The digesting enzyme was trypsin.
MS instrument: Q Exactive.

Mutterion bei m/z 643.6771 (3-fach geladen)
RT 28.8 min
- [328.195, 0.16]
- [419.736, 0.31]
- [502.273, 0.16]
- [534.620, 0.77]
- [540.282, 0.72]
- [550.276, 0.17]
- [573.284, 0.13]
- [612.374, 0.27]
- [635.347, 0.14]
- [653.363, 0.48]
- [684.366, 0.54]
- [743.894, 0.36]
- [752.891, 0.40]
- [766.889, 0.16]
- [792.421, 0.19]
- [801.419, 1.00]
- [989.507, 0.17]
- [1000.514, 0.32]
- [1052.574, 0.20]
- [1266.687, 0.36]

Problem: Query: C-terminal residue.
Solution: It is arginine (R).

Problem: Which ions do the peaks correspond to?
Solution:
- y4, 540.28
- y5, 653.36
- y7^2, 419.74
- y9, 1052.57
- y11, 1266.69
- y12^2, 684.37
- y13^2, 752.89
- y14^2, 801.42
- y5-H2O, 635.35
- y13-H2O^2, 743.89
- y14-H2O^2, 792.42

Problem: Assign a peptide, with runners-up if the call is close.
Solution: VIDPHTVDVDGKIYTTR (high)

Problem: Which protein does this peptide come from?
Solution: Glutathione reductase, chloroplastic (EMB2360, P42770), residues 210 to 226 (shared; other genes: 2).

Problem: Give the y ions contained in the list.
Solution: y4, y5, y7, y9, y11, y12, y13 and y14.

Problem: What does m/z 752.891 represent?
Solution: At m/z 752.891 the ion is y13^2, which denotes the last 13 residues (HTVDVDGKIYTTR), charge 2+.